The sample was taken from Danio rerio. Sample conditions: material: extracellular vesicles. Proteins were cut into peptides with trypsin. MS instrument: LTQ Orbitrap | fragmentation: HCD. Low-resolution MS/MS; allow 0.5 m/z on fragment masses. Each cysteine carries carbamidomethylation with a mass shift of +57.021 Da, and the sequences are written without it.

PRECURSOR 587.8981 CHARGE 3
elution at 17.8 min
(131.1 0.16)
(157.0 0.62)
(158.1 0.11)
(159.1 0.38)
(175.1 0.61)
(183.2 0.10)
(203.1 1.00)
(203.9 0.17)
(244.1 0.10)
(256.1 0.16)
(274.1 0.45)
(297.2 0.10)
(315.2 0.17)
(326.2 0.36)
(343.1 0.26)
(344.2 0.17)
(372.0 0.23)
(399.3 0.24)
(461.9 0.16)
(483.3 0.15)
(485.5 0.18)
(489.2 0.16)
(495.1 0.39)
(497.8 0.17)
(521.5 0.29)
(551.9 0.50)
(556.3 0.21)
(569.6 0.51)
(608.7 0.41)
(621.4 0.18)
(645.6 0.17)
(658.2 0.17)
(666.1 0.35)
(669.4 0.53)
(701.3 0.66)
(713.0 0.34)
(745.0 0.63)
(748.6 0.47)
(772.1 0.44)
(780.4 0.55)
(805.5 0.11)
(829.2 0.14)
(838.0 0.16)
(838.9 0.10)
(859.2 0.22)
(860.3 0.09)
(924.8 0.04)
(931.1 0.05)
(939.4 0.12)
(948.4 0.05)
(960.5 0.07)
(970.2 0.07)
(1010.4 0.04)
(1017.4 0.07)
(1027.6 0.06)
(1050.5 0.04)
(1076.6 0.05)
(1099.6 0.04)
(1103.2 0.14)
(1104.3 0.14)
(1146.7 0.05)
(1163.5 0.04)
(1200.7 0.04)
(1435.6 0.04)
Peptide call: SDASANLDEHTASHM(ox)C
Conf.: very strong
Other possibilities: -
PTMs: oxidation on M15
Formula: C67H104N22O30S2
Precursor error: -0.3 ppm
Explained intensity: 45%
Neutral mass: 1760.672 Da
Annotation:
a(2)	175.1
b(2)	203.1
b(3)-H2O	256.1
b(3)	274.1
y(2)	326.2
b(4)-H2O	343.1
y(8)^2	495.1
y(10)^2	608.7
y(5)	621.4
y(11)^2	666.1
y(12)^2	701.3
y(13)^2	745.0
y(14)^2	780.4
y(15)^2	838.0
y(7)	859.2
y(7) iso1	860.3
y(8)-H2O	970.2
y(9)	1103.2